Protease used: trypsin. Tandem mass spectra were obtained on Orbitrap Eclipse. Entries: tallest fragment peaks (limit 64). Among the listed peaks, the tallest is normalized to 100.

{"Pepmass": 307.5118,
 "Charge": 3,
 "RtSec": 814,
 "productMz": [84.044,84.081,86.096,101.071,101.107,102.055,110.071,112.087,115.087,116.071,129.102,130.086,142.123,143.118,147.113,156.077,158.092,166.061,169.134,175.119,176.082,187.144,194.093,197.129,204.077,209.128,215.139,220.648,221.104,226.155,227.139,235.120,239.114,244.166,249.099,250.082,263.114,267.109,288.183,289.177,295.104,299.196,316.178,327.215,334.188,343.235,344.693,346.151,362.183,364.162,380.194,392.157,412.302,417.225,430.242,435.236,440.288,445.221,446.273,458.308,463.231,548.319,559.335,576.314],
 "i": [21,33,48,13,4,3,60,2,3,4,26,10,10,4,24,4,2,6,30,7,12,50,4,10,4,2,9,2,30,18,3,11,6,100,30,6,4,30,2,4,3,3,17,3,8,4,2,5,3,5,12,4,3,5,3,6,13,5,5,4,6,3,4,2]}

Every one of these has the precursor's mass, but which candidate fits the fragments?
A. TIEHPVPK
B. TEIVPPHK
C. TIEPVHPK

A.

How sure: secure
Marked peaks:
84.044 → imm. E-H2O
84.081 → imm. K-NH3
86.096 → imm. L/I
101.107 → imm. K
102.055 → imm. E
110.071 → imm. H
129.102 → y1-H2O
130.086 → y1-NH3
147.113 → y1
187.144 → a2
197.129 → b2-H2O
215.139 → b2
220.648 → y4 2+
226.155 → y2-H2O
227.139 → y2-NH3
235.120 → internal-HP
239.114 → internal-EH-CO
244.166 → y2
249.099 → internal-EH-H2O
267.109 → internal-EH
289.177 → y5 2+
334.188 → internal-HPV
343.235 → y3
344.693 → y6-H2O 2+
346.151 → internal-EHP-H2O
362.183 → internal-IEH-H2O
364.162 → internal-EHP
380.194 → internal-IEH
440.288 → y4
463.231 → b4-H2O